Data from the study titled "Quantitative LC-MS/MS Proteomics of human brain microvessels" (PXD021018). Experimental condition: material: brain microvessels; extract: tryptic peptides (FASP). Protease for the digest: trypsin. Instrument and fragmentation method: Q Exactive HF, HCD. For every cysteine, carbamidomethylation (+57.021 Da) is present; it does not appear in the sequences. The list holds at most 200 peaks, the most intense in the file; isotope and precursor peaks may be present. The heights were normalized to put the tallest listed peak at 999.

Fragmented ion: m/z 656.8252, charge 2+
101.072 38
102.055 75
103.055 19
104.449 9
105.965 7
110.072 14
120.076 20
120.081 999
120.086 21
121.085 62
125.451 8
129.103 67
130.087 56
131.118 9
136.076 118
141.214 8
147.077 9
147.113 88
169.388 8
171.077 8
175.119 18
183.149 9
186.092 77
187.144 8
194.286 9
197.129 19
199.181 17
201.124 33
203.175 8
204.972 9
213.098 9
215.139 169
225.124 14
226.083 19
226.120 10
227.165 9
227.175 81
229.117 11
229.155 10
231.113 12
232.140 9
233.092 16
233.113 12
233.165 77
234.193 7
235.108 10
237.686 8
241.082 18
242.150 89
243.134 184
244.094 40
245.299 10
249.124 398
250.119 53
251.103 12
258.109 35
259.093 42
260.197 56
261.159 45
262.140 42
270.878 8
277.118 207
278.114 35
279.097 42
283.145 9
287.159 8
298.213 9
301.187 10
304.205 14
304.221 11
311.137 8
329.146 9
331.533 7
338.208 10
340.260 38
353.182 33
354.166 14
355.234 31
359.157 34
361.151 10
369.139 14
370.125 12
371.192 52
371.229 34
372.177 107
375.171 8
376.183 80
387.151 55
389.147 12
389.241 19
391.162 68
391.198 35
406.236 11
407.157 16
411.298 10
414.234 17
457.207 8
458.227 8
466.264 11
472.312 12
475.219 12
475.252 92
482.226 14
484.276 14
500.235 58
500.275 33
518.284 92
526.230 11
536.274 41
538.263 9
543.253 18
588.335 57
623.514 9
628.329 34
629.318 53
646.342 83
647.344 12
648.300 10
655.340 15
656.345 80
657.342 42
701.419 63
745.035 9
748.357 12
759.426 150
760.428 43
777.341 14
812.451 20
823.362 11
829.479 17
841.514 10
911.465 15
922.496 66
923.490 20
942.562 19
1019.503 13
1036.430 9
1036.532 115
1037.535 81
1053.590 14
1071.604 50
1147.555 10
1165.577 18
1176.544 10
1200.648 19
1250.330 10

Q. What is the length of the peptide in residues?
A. The peptide has 10 residues.

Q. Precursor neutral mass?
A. Take the m/z, subtract 1.00728, multiply what remains by 2, and you get 1311.636 Da.

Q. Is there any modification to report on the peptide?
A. None to report.

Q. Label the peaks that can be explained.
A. 101.072 [immonium Q], 102.055 [immonium E], 120.081 [immonium F], 121.085 [immonium F M+1], 129.103 [y1-H2O], 130.087 [y1-NH3], 136.076 [immonium Y], 147.113 [y1], 215.139 [internal-EL-CO], 225.124 [internal-EL-H2O], 226.083 [internal-EN-H2O], 241.082 [internal-EE-H2O], 242.150 [internal-LQ], 243.134 [internal-EL], 244.094 [internal-EN], 249.124 [a2], 250.119 [internal-NY-CO], 258.109 [internal-QE], 259.093 [internal-EE], 260.197 [y2], 277.118 [b2], 278.114 [internal-NY], 353.182 [internal-LQE-H2O], 354.166 [internal-EEL-H2O], 369.139 [internal-QEE-H2O], 371.192 [internal-LQE], 371.229 [y3-H2O], 372.177 [internal-EEL], 387.151 [internal-QEE], 389.147 [internal-ENY-H2O], 389.241 [y3], 391.162 [b3], 391.198 [internal-NYL], 407.157 [internal-ENY], 500.235 [internal-LQEE], 500.275 [y4-H2O], 518.284 [y4], 628.329 [y5-H2O], 629.318 [y5-NH3], 646.342 [y5], 647.344 [y5 M+1], 759.426 [y6], 760.428 [y6 M+1], 922.496 [y7], 1019.503 [y8-NH3], 1036.430 [b8-NH3], 1036.532 [y8], 1037.535 [y8 M+1], 1147.555 [y9-H2O], 1165.577 [y9]

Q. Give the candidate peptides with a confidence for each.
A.
- FENYLQEELK, 99%